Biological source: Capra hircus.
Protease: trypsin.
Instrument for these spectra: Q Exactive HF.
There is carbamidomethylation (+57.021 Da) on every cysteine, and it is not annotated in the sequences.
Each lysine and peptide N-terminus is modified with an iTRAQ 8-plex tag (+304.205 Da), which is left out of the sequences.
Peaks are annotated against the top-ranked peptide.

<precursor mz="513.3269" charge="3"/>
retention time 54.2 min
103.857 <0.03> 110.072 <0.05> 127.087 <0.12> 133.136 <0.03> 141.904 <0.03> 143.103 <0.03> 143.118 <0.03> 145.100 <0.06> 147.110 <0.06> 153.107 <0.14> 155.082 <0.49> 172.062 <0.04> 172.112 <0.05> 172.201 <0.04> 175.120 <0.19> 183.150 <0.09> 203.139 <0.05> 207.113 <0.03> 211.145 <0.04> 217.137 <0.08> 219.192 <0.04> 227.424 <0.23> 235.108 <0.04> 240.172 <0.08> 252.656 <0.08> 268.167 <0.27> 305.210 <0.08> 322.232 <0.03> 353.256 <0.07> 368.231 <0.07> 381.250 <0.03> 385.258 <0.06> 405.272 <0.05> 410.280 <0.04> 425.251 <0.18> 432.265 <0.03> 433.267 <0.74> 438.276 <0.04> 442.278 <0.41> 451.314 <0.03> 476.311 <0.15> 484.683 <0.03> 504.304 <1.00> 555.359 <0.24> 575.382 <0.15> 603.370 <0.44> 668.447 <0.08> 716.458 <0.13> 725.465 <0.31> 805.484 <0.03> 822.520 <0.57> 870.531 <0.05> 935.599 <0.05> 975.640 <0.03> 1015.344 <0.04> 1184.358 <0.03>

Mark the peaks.
y1 +R = 175.120; y3 +PL = 385.258; y4 +G = 442.278; y5 +L = 555.359; y6 +L = 668.447; y7 +G = 725.465; y8 +P = 822.520; y9 +L = 935.599; b1 +Q = 433.267; b2 +A = 504.304; b3 +V = 603.370; b4 +L = 716.458; b6 +PG = 870.531; y3-NH3 = 368.231; y4-NH3 = 425.251; y8-NH3 = 805.484; a1 = 405.272; a2 = 476.311; a3 = 575.382; int PG-CO = 127.087; int PG = 155.082; int LP-CO = 183.150; int LP = 211.145; int LPG = 268.167; int AVLP = 381.250; intact tag = 305.210

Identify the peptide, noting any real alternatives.
1. QAVLPGLLGPLR (confidence 0.99)